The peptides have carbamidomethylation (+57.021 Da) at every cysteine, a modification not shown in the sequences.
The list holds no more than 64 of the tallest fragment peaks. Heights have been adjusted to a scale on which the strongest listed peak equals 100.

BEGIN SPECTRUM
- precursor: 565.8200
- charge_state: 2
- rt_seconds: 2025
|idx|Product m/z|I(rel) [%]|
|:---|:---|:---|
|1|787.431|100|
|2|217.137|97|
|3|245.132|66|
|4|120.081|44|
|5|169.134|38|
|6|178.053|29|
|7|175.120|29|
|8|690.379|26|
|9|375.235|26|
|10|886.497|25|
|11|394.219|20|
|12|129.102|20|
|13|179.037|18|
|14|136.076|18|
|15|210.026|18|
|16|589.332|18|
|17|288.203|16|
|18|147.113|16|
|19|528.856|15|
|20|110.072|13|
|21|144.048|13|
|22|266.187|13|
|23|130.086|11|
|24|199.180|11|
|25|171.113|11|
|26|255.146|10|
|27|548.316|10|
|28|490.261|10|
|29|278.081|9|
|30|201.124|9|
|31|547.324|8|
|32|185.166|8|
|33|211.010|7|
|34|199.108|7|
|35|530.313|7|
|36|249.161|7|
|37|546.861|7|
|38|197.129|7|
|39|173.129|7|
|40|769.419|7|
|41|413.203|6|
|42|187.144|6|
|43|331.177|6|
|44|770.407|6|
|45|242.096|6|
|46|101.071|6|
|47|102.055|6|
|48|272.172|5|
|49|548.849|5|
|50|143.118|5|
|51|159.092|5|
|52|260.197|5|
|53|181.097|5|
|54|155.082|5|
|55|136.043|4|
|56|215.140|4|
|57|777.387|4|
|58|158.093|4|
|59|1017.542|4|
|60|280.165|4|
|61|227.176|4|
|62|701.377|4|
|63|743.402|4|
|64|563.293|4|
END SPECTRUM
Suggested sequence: IMVPTVDTVR (prob. 90%)
Modified residues: none | Formula: C49H87N13O15S | Precursor mass error: +7.9 ppm | Backbone bonds with an ion: 8 of 9 | Stretches of unproven order: T8-V9
Peak labels: 158.093 y1-NH3 | 169.134 internal-VP-CO | 171.113 internal-PT-CO | 173.129 internal-TV-CO | 175.120 y1 | 181.097 internal-PT-H2O | 197.129 internal-VP | 199.108 internal-PT | 201.124 internal-TV | 217.137 a2 | 245.132 b2 | 375.235 y3 | 394.219 y7++ | 413.203 internal-PTVD | 490.261 y4 | 589.332 y5 | 690.379 y6 | 769.419 y7-H2O | 770.407 y7-NH3 | 787.431 y7 | 886.497 y8 | 1017.542 y9

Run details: The sample analysed here came from Homo sapiens. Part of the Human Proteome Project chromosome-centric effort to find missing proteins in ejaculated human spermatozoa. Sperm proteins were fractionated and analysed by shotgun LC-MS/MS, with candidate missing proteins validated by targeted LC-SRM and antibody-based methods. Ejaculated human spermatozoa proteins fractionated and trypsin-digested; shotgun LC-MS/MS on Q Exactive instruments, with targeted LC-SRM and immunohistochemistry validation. Sample details: material: ejaculated spermatozoa. The peptides come from proteins digested with trypsin. Fragmentation: HCD.